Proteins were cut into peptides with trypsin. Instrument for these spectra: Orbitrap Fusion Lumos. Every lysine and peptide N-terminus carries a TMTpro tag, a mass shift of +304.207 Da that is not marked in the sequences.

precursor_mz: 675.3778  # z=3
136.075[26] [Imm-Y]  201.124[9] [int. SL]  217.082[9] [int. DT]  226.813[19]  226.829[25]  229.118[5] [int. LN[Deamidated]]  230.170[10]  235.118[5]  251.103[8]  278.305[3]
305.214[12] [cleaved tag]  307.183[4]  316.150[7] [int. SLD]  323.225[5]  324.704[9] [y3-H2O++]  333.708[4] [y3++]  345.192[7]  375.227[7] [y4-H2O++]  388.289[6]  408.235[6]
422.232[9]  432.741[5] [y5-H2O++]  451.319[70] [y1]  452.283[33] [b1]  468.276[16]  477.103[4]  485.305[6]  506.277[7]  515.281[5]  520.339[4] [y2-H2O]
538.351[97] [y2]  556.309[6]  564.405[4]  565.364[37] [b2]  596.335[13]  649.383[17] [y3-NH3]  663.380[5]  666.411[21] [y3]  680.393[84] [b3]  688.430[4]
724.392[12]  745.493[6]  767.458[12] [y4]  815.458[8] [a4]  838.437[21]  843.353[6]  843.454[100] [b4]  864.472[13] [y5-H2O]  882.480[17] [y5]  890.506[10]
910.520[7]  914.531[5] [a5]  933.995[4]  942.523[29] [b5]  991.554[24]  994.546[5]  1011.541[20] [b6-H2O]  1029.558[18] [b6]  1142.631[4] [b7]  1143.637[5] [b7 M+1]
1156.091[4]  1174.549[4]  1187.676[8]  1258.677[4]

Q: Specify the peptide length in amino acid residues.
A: It contains 12 residues.

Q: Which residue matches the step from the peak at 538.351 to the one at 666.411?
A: gap=128.060; residue=glutamine (Q); residue mass=128.059

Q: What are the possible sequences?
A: FLN[Deamidated]YVSLDTQSK
Confidence in the match: confident, 99%